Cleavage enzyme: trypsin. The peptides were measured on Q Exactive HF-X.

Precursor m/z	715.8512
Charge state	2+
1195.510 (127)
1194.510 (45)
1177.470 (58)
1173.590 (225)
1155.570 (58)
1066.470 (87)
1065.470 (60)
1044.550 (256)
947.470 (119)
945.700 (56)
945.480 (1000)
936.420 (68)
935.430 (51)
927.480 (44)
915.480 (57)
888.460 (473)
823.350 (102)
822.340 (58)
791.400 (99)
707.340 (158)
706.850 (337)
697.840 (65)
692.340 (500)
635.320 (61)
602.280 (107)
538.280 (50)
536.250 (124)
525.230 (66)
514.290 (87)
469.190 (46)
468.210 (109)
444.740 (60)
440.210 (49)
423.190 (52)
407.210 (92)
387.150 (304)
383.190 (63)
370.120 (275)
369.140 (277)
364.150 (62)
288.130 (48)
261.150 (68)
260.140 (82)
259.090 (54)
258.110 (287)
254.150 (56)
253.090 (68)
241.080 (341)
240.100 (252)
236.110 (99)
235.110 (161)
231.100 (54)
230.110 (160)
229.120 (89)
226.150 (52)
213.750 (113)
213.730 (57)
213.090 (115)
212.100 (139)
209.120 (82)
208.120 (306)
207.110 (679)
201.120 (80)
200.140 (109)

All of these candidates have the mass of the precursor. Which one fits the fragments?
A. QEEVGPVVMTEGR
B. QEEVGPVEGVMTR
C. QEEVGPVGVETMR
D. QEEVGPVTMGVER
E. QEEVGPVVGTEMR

Answer: C (QEEVGPVGVETMR).

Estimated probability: 0.99
Assignments:
mz,ion
229.120,internal EV
230.110,a2
240.100,b2-18
241.080,b2-17
254.150,internal VGP
258.110,b2
259.090,internal EE
369.140,b3-18
370.120,b3-17
383.190,internal EVGP
387.150,b3
407.210,y3
444.740,y8^2
468.210,b4-18
469.190,b4-17
525.230,b5-18
536.250,y4
635.320,y5
692.340,y6
706.850,p-18^2
707.340,p-17^2
791.400,y7
888.460,y8
927.480,y9-18
945.480,y9
1044.550,y10
1155.570,y11-18
1173.590,y11